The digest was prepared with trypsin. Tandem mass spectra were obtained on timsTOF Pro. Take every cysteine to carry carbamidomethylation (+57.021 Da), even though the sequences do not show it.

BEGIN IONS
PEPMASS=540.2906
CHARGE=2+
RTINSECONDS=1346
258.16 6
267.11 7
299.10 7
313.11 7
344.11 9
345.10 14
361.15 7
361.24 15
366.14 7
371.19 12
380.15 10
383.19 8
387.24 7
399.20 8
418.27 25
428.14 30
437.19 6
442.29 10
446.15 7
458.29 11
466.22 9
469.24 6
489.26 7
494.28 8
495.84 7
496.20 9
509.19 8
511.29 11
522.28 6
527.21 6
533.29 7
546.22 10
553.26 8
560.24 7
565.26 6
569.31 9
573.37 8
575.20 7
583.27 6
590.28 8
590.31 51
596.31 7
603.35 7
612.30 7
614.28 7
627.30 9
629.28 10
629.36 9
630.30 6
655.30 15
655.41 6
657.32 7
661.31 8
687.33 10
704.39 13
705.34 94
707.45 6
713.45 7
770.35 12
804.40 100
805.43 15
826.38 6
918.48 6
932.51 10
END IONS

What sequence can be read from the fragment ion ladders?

The neutral mass is 1078.567 Da for the 2+ precursor at m/z 540.2906.

y ions: C-terminus first, starting mass water plus a proton (19.018):
y 361.24: +342.22 = an open gap
y 418.27: +57.03 = G
y 533.29: +115.02 = D
y 590.31: +57.02 = G
y 705.34: +115.03 = D
y 804.40: +99.06 = V
y 932.51: +128.11 = K
Beyond the last y ion, up to the whole peptide (MH+): 147.06 = F

Sequence with mass gaps: FKVDGDG[gap 342.22].

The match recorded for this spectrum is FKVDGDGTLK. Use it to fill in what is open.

342.22 Da is TLK, whose residues add up to 342.227.
The peptide's calculated mass is 1078.566 Da.

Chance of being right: 0.99
Assignments: 361.24 y3, 418.27 y4, 533.29 y5, 590.31 y6, 705.34 y7, 804.40 y8, 932.51 y9, 687.33 y7-18, 258.16 b2-18